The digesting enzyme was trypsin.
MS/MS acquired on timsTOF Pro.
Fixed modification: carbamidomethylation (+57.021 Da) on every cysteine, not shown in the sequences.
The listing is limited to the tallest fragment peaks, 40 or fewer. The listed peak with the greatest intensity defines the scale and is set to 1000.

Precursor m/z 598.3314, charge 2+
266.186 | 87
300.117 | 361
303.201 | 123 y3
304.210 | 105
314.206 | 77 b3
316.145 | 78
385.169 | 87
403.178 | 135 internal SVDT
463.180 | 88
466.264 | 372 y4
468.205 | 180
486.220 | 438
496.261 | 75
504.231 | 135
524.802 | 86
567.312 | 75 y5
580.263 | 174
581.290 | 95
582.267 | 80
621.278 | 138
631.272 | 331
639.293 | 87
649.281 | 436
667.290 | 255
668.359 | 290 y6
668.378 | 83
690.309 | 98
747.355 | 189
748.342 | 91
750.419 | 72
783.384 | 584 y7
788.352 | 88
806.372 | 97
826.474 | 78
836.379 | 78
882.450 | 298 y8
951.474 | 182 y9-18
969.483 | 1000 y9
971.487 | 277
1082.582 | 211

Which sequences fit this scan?
1. IISVDTTYVGK	high

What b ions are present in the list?
b3.

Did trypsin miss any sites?
There are none.

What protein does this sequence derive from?
protein-glutamine gamma-glutamyltransferase (LOC109048896, A0A8C1Z675, Cyprinus carpio), residues 455 to 465 (not unique: other genes encoding it, 5).